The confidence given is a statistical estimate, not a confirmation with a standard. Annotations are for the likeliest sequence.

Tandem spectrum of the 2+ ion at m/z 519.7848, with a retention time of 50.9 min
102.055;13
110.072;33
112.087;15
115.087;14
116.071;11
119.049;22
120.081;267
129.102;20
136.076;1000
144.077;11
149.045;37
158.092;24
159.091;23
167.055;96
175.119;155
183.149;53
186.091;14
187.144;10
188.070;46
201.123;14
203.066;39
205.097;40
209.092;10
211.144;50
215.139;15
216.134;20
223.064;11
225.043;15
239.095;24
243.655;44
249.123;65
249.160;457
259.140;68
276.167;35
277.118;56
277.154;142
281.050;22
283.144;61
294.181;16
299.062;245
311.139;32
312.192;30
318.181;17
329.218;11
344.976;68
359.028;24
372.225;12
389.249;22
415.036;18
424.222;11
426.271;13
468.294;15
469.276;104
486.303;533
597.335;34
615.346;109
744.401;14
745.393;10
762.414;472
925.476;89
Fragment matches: y1 +R (175.12), y2 +T (276.17), y3 +L (389.25), y4 +P (486.30), y4^2 (243.66), y5 +E (615.35), y6 +F (762.41), y7 +Y (925.48), b2 +LY (277.15), b3 +F (424.22), y1-NH3 (158.09), y3-NH3 (372.23), y4-H2O (468.29), y4-NH3 (469.28), y5-H2O (597.34), y6-H2O (744.40), b6-H2O (745.39), a2 (249.16), int. PL-CO (183.15), int. LT-CO (187.14), int. PL (211.14), int. LT (215.14), int. FE-CO (249.12), int. FE (277.12), int. YF-CO (283.14), int. PLT-H2O (294.18), int. YF (311.14), int. PLT (312.19), imm E (102.06), imm R-NH3 (112.09), imm F (120.08), imm Y (136.08)
First choice: LYFEPLTR (99%)
Calculated monoisotopic mass: 1037.5546 Da; Error: +0.4 ppm; Matched intensity: 80%; Backbone bonds with an ion: 7 of 7; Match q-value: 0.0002; Protein match: Carbamoyl phosphate synthase large chain (carB, Q31QC6); Observed mass: 1037.555 Da

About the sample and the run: Taxonomy: Synechococcus elongatus PCC 7942 = FACHB-805. Peptides were generated by digestion with trypsin. Source instrument: Q Exactive.